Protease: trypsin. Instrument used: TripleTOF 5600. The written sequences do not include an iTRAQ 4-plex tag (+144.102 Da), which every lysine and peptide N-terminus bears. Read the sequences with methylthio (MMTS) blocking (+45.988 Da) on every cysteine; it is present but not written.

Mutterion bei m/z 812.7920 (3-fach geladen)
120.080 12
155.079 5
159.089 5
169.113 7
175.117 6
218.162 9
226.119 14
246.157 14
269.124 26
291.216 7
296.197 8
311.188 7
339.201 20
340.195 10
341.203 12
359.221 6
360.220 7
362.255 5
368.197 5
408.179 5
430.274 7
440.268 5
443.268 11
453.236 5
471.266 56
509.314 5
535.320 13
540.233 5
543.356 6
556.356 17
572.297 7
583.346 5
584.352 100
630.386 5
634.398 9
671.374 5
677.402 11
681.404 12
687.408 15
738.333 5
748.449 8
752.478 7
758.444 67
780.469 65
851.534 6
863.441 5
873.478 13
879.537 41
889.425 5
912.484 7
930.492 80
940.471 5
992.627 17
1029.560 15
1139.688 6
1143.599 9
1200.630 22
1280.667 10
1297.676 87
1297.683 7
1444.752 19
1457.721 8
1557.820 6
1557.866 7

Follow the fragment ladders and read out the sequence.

Neutral precursor mass: 2435.354 Da, from m/z 812.7920 at charge 3+.

The y-ion series, read from the C-terminus, with a start of 19.018 (water plus a proton):
y1 175.117: +156.099 = R
y ion 430.274: +255.157 = a mass that would fit R + V
y ion 543.356: +113.082 = L/I
y ion 630.386: +87.030 = S
y ion 687.408: +57.022 = G
y ion 758.444: +71.036 = A
y ion 873.478: +115.034 = D
y ion 930.492: +57.014 = G
y ion 1029.560: +99.068 = V
y ion 1143.599: +114.039 = N
y ion 1200.630: +57.031 = G
y ion 1297.683: +97.053 = P
y ion 1444.752: +147.069 = F
y ion 1557.820: +113.068 = L/I
How far from the last y ion to MH+? 878.54 = an unresolved gap

b series (read from the N-terminus; start 1.007, a proton):
b1 246.157: +245.150 = T with the terminal +144.10
b3 471.266: +225.109 = a mass that would fit P + Q
b4 584.352: +113.086 = L/I
b5 681.404: +97.052 = P
b6 780.469: +99.065 = V
b7 879.537: +99.068 = V
b8 992.627: +113.090 = L/I
b9 1139.688: +147.061 = F

From these steps alone: T(225.109 Da)LPVVLFPGNVGDAGSL(255.157 Da)R. I and L are not distinguished.

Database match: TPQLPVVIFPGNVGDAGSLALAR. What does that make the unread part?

Gap 225.109 -> PQ (225.111)
Gap 255.157 -> ALA (255.158)
Whole peptide: calculated 2435.366 Da, measured 2435.354.

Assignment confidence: 99%
Marked peaks: 175.12 -> y1; 430.27 -> y4; 543.36 -> y5; 630.39 -> y6; 687.41 -> y7; 758.44 -> y8; 873.48 -> y9; 930.49 -> y10; 1029.56 -> y11; 1143.60 -> y12; 572.30 -> y12(2+); 1200.63 -> y13; 1297.68 -> y14; 1444.75 -> y15; 1557.82 -> y16; 246.16 -> b1; 471.27 -> b3; 584.35 -> b4; 681.40 -> b5; 780.47 -> b6; 879.54 -> b7; 992.63 -> b8; 1139.69 -> b9; 912.48 -> y10-H2O; 1280.67 -> y14-NH3; 218.16 -> a1; 443.27 -> a3; 556.36 -> a4; 752.48 -> a6; 155.08 -> int(PG); 226.12 -> int(PQ); 269.12 -> int(PGN); 296.20 -> int(PVV); 339.20 -> int(PQL); 535.32 -> int(PQLPV); 120.08 -> immonium F